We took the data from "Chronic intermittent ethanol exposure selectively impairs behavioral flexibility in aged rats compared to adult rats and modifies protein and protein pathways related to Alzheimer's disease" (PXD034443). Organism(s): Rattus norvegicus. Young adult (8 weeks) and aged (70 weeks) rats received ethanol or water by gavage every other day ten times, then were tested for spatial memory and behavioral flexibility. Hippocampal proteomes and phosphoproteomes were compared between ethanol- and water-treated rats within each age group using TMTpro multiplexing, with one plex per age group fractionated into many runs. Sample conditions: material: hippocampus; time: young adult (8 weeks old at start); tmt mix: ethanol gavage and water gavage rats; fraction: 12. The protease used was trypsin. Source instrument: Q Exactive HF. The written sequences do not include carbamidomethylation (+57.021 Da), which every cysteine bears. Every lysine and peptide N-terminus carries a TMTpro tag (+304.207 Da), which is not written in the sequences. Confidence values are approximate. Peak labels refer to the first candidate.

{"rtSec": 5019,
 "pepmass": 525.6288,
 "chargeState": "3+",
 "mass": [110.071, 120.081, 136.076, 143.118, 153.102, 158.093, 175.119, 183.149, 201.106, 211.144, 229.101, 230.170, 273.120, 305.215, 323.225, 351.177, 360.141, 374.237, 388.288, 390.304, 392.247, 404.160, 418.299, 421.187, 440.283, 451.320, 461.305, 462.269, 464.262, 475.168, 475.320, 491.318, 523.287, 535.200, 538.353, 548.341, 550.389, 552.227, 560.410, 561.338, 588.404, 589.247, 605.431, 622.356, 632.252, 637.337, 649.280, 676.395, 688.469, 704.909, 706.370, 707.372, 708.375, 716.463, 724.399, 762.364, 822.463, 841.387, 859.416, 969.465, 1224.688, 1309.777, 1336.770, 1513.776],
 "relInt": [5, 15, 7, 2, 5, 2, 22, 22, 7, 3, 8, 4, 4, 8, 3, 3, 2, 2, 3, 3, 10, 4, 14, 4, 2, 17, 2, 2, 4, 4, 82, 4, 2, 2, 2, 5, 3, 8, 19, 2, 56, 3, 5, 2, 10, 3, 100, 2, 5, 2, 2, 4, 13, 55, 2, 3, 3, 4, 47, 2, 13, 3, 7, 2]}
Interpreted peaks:
158.093 y1-NH3
175.119 y1
183.149 int PI-CO
201.106 int PM-CO
211.144 int PI
229.101 int PM
273.120 y2-NH3
305.215 intact tag
360.141 int PMM
390.304 a1
404.160 y3-NH3
418.299 b1
421.187 y3
475.168 int PMMD
475.320 b2
535.200 y4-NH3
552.227 y4
560.410 a3
588.404 b3
632.252 y5-NH3
649.280 y5
688.469 a4
716.463 b4
762.364 y6
859.416 y7
969.465 y8-H2O
Match: LGIQPIPMMDR (prob. 99%)
Modifications: only the fixed ones; Elemental formula: C63[13C]7H120N16[15N]2O18S2; Theoretical neutral mass: 1573.8645 Da; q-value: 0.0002; Protein: cAMP and cAMP-inhibited cGMP 3',5'-cyclic phosphodiesterase 10A (Pde10a, Q9QYJ6); Residues the ladder does not order: M9-D10